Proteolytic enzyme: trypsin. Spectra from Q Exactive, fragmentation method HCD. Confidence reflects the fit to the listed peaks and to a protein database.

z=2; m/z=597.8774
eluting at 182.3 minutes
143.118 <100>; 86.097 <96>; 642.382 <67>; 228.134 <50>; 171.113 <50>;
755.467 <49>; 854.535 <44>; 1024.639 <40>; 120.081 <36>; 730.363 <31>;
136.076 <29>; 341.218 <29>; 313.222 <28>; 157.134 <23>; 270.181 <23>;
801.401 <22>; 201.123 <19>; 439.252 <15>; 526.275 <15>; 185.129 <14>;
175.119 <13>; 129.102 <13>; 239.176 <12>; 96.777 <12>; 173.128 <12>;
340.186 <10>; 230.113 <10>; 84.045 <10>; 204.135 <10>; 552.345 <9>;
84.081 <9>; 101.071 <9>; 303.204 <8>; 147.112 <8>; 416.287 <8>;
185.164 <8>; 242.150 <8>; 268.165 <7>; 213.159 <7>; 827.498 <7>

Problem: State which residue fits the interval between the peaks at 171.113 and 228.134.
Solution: Gap of 57.021 observed, consistent with residue mass 57.021 for glycine (G).

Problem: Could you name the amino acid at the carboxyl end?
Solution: K (lysine).

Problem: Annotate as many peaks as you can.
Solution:
y1: 147.112
y2: 204.135
y3: 303.204
y4: 416.287
y6: 642.382
y7: 755.467
y8: 854.535
y10: 1024.639
b2: 171.113
b3: 228.134
b4: 341.218
y1-H2O: 129.102
a2: 143.118
a4: 313.222
int LV-CO: 185.164
int LV: 213.159
int VGL: 270.181
int LPE: 340.186
int VLPE: 439.252
E-H2O immonium: 84.045
K-NH3 immonium: 84.081
L/I immonium: 86.097

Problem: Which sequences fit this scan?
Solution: AVGLVLPELVGK
Match confidence: 99%
Other possibilities: n/a

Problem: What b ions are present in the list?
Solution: b2, b3 and b4.

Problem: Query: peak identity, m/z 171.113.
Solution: Ion b2 is the peak at m/z 171.113: the first 2 residues (AV), charge 1+.